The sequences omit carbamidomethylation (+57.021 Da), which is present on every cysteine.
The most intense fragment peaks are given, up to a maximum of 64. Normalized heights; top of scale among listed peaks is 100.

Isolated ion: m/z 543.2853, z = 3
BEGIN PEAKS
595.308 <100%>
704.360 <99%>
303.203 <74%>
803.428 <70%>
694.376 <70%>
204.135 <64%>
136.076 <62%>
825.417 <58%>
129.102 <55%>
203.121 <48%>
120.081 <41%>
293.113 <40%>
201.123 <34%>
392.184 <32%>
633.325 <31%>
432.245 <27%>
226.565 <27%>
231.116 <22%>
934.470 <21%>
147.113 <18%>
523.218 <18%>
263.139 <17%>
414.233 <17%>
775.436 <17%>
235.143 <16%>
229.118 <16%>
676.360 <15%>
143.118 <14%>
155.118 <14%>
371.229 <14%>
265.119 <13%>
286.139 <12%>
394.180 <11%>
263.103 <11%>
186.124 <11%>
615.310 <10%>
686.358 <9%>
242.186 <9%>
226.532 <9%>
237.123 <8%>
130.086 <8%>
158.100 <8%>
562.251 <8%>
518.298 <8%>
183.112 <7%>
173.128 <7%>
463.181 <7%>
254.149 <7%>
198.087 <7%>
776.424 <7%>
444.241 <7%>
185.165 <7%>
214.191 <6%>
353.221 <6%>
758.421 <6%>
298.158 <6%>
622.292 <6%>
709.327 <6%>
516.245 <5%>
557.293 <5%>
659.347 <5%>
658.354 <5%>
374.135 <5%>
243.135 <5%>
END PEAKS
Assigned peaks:
  147.11 y1 +K
  204.14 y2 +G
  303.20 y3 +V
  432.25 y4 +E
  595.31 y5 +Y
  298.16 y5^2
  694.38 y6 +V
  825.42 y7 +M
  242.19 b2 +KL
  371.23 b3 +E
  518.30 b4 +F
  633.33 b5 +D
  704.36 b6 +A
  803.43 b7 +V
  934.47 b8 +M
  129.10 y1-18
  130.09 y1-17
  186.12 y2-18
  414.23 y4-18
  676.36 y6-18
  353.22 b3-18
  615.31 b5-18
  214.19 a2
  775.44 a7
  201.12 int(EV-28)
  203.12 int(VM-28)
  229.12 int(EV)
  231.12 int(VM)
  235.14 int(VY-28)
  243.14 int(LE)
  263.10 int(FD)
  263.14 int(VY)
  265.12 int(YE-28)
  286.14 int(DAV)
  293.11 int(YE)
  392.18 int(VYE)
  394.18 int(MVY)
  463.18 int(EFDA)
  120.08 imm F
  136.08 imm Y
Sequence: KLEFDAVMVYEVGK [99%]
Modified residues: none
Mass error: +0.8 ppm
Explained intensity: 85%
Bond coverage: 12 of 13
Protein's organism: Fervidobacterium pennivorans
Precursor neutral mass: 1626.834 Da

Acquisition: The sample comes from Fervidobacterium pennivorans DSM 9078. Digestion was done with trypsin. Note that the instrument was Orbitrap Exploris 480.